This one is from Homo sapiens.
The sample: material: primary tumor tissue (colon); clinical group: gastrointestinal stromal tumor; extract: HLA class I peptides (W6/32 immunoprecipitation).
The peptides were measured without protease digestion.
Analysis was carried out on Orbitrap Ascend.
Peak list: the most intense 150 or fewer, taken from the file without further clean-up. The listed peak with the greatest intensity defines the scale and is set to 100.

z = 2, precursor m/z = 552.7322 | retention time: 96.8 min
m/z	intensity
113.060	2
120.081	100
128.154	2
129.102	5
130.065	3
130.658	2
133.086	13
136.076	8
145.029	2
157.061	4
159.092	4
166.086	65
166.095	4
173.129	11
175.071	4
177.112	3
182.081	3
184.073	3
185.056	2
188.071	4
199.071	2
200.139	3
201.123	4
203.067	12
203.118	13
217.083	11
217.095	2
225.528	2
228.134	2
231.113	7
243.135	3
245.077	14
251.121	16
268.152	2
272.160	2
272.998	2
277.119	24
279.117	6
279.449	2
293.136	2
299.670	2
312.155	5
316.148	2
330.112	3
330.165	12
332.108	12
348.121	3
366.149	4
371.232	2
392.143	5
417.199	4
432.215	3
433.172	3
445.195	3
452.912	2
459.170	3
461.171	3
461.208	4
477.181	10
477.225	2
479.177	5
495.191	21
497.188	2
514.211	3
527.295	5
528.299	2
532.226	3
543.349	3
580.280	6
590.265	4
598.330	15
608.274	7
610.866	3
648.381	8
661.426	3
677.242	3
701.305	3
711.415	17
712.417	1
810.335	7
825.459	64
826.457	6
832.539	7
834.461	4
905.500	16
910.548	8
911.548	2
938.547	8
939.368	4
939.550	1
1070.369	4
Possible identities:
* FMSEISDEF 0.99
Chemical formula: C49H69N9O18S
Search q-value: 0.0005
From protein: Coatomer subunit gamma-1 (COPG1, Q9Y678)
Precursor neutral mass: 1103.450 Da
Order taken from the database: F1-M2, S6-D7
Fragment assignments: 120.081 F immonium; 166.086 y1; 175.071 int SD-CO; 185.056 int SD-H2O; 199.071 int SE-H2O; 203.067 int SD; 217.083 int SE; 243.135 int EI; 245.077 int DE; 251.121 a2; 277.119 y2-H2O; 279.117 b2; 312.155 int SEI-H2O; 316.148 int ISD; 330.112 int MSE-H2O; 330.165 int SEI; 332.108 int SDE; 348.121 int MSE; 366.149 b3; 392.143 y3-H2O; 417.199 int SEIS; 445.195 int EISD; 461.208 int MSEI; 477.181 b4-H2O; 479.177 y4-H2O; 495.191 b4; 497.188 y4; 580.280 a5; 590.265 b5-H2O; 608.274 b5; 810.335 b7
Likely co-fragmented peptide: TVAWFVINR (2+, m/z 553.31): 201.123 b2; 272.160 b3; 648.381 y5; 834.461 y6; 905.500 y7